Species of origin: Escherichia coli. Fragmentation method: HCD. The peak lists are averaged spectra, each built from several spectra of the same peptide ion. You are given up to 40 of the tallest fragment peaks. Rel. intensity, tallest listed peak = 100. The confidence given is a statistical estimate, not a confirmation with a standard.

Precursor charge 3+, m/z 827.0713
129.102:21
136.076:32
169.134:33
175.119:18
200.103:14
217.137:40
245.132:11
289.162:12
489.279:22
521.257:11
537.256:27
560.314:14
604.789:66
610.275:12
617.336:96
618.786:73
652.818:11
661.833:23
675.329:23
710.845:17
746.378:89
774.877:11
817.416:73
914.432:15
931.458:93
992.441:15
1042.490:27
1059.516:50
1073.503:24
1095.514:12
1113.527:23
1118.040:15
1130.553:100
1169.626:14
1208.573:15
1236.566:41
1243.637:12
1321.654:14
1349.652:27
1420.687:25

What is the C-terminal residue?
R, arginine.

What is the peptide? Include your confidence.
LMKEDRDANYIAQNAEGATVNR - 0.99

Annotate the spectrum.
m/z 175.12: y1
m/z 289.16: y2
m/z 489.28: y4
m/z 560.31: y5
m/z 617.34: y6
m/z 746.38: y7
m/z 817.42: y8
m/z 931.46: y9
m/z 1059.52: y10
m/z 1130.55: y11
m/z 1243.64: y12
m/z 1118.04: y20^2+
m/z 245.13: b2
m/z 1073.50: b9
m/z 537.26: b9^2+
m/z 1236.57: b10
m/z 618.79: b10^2+
m/z 1349.65: b11
m/z 675.33: b11^2+
m/z 1420.69: b12
m/z 710.85: b12^2+
m/z 774.88: b13^2+
m/z 914.43: y9-17
m/z 1042.49: y10-17
m/z 521.26: y10-18^2+
m/z 1113.53: y11-17
m/z 610.28: b10-17^2+
m/z 217.14: a2
m/z 1208.57: a10
m/z 1321.65: a11
m/z 200.10: int(AQ)
m/z 136.08: imm(Y)